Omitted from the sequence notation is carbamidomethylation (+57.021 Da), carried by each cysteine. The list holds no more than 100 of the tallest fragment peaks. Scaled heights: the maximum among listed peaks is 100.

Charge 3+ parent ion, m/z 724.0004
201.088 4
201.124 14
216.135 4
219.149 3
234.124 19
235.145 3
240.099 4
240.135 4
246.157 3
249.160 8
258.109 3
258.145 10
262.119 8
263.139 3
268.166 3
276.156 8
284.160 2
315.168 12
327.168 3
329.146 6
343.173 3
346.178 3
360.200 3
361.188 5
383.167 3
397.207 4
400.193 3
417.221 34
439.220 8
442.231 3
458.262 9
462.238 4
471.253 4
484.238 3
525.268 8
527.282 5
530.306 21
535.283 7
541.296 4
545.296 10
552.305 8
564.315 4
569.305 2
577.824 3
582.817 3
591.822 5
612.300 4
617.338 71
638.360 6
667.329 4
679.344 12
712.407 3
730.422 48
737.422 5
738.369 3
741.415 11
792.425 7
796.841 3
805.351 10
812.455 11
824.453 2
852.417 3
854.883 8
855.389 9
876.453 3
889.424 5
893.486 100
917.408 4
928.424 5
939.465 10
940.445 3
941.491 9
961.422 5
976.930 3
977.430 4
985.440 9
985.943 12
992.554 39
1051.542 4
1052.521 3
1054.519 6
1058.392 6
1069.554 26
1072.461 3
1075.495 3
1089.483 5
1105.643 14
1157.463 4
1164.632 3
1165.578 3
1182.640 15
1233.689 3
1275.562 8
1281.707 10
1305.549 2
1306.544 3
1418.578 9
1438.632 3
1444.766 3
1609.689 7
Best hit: unidentified
Precursor neutral mass: 2168.979 Da

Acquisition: Source organism: Galleria mellonella. Sample conditions: material: saliva; time: larva; medium: beeswax. The protease used was trypsin. Acquisition was done on Q Exactive HF.